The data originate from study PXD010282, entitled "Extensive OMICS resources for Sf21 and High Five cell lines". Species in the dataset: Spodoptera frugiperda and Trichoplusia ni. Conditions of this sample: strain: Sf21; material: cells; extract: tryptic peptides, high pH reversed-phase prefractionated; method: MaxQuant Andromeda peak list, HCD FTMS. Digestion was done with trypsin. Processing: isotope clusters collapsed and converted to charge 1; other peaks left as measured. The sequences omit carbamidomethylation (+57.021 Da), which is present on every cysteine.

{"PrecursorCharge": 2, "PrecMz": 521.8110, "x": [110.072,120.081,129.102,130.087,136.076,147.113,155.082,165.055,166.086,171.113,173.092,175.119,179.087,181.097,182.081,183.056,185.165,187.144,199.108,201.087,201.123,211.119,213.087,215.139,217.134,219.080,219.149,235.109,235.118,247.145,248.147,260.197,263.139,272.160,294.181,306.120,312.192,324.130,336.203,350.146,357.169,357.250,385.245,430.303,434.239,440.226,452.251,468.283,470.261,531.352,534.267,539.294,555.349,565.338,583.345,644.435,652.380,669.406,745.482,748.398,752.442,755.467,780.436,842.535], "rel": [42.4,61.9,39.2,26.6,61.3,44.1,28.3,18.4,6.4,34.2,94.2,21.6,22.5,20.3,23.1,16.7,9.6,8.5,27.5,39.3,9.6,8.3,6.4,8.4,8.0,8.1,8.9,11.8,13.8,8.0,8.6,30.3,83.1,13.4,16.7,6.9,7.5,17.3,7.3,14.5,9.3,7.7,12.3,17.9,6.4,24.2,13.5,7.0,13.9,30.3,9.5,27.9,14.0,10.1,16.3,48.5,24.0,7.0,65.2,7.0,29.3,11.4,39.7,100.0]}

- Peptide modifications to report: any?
  No, nothing to report.

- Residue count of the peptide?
  10 residues.

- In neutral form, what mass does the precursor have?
  First m/z − 1.00728, then × 2: 1041.607 Da.

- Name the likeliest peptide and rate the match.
  1. AEPTLTGILK (prob. 99%)

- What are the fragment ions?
  m/z 147.113: y(1)
m/z 260.197: y(2)
m/z 430.303: y(4)
m/z 531.352: y(5)
m/z 644.435: y(6)
m/z 745.482: y(7)
m/z 842.535: y(8)
m/z 201.087: b(2)
m/z 129.102: y(1)-H2O
m/z 130.087: y(1)-NH3
m/z 173.092: a(2)
m/z 272.160: LTG internal
m/z 294.181: PTL-H2O internal
m/z 312.192: PTL internal
m/z 385.245: LTGI internal
m/z 470.261: PTLTG internal
m/z 583.345: PTLTGI internal

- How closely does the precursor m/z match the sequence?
  Calc. m/z 521.8108, error +0.4 ppm.

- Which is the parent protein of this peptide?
  Mediator of RNA polymerase II transcription subunit 24 (LOC118277876, A0A2H1WYQ2, Spodoptera frugiperda), residues 420 to 429.

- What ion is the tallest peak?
  The annotation at m/z 842.535 is y(8), which stands for the last 8 residues (PTLTGILK), charge 1+.